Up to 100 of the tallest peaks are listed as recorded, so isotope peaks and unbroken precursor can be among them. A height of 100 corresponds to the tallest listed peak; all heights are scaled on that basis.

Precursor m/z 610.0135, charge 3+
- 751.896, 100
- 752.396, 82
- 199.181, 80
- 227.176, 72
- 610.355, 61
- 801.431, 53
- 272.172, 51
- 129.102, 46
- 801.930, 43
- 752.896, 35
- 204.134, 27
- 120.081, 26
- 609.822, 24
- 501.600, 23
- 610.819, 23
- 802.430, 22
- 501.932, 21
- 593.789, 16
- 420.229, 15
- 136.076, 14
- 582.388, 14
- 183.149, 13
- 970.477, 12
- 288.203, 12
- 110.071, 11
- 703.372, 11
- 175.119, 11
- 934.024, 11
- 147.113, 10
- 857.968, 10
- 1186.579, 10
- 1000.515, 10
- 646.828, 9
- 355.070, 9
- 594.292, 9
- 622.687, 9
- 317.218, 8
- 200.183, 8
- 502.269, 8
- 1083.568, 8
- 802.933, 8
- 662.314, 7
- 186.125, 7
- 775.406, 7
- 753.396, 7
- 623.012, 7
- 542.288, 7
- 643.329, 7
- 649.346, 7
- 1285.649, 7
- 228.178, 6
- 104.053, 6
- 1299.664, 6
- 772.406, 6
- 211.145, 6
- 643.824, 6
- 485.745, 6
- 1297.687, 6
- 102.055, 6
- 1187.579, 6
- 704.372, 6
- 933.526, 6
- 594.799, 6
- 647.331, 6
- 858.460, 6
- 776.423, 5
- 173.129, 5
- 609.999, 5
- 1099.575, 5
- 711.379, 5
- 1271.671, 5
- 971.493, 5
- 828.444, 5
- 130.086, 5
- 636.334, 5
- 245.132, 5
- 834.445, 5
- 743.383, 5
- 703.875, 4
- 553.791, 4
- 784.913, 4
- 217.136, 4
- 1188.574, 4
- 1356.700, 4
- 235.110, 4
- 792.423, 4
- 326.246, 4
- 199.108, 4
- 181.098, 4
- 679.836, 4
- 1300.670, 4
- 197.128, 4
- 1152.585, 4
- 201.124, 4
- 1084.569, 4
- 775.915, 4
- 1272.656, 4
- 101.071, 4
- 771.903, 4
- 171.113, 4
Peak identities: 147.113 y1 +K | 204.134 y2 +G | 317.218 y3 +I | 420.229 y4 +C | 646.828 y12++ | 703.372 y13++ +L | 751.896 y14++ +P | 501.600 y14+++ | 801.431 y15++ +V | 857.968 y16++ +I | 227.176 b2 +LI | 326.246 b3 +V | 129.102 y1-H2O | 130.086 y1-NH3 | 186.125 y2-H2O | 743.383 y14-NH3++ | 792.423 y15-H2O++ | 199.181 a2 | 171.113 internal-IG | 183.149 internal-PL-CO | 197.128 internal-VP | 211.145 internal-PL | 104.053 imm M | 200.183 a2 13C | 228.178 b2 13C | 501.932 y14+++ 13C | 502.269 y14+++ 13C2 | 647.331 y12++ 13C | 703.875 y13++ 13C | 704.372 y13++ 13C2 | 752.396 y14++ 13C | 752.896 y14++ 13C2 | 753.396 y14++ 13C3 | 801.930 y15++ 13C | 802.430 y15++ 13C2 | 802.933 y15++ 13C3
Candidate peptides:
  LIVPLNMRDGSVICIGK 0.99
Modified residues: none
Formula: C80H142N22O22S2
Theoretical neutral mass: 1827.0110 Da
Error: +4.2 ppm
Matched intensity: 58%
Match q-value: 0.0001
Protein match: 3'-phosphate/5'-hydroxy nucleic acid ligase (Amuc_0909, B2UQK6)
Taxon: Akkermansia muciniphila
Observed mass: 1827.019 Da
Residues the ladder does not order: N6-I13

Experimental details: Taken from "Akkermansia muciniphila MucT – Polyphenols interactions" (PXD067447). Derived from Akkermansia muciniphila ATCC BAA-835. Conditions of this sample: strain: MucT (ATCC BAA-835); material: cells; medium: basal medium; treatment: vehicle control; time: 21 h. Enzyme: trypsin. Acquired on Orbitrap Exploris 480 with HCD.